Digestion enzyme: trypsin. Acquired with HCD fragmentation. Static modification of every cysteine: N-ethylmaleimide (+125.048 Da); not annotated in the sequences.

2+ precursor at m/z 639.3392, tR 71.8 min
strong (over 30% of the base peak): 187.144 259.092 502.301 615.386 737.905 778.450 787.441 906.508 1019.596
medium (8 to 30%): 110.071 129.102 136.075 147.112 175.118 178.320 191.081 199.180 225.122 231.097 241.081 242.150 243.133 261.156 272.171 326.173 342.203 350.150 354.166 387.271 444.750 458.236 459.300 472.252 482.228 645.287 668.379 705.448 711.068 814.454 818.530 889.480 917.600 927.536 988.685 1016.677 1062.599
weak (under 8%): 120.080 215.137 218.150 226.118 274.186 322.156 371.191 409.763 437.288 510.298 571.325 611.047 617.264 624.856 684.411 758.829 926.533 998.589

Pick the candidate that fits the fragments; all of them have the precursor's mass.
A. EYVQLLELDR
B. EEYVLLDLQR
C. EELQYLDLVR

C fits best.

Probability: 0.99
Peaks accounted for:
175.118: y1
274.186: y2
387.271: y3
502.301: y4
615.386: y5
778.450: y6
906.508: y7
1019.596: y8
510.298: y8^2
259.092: b2
889.480: y7-NH3
444.750: y7-H2O^2
241.081: b2-H2O
354.166: b3-H2O
482.228: b4-H2O
645.287: b5-H2O
231.097: a2
215.137: internal EL-CO
225.122: internal EL-H2O
242.150: internal LQ
243.133: internal EL
342.203: internal LDL
371.191: internal ELQ
136.075: imm. Y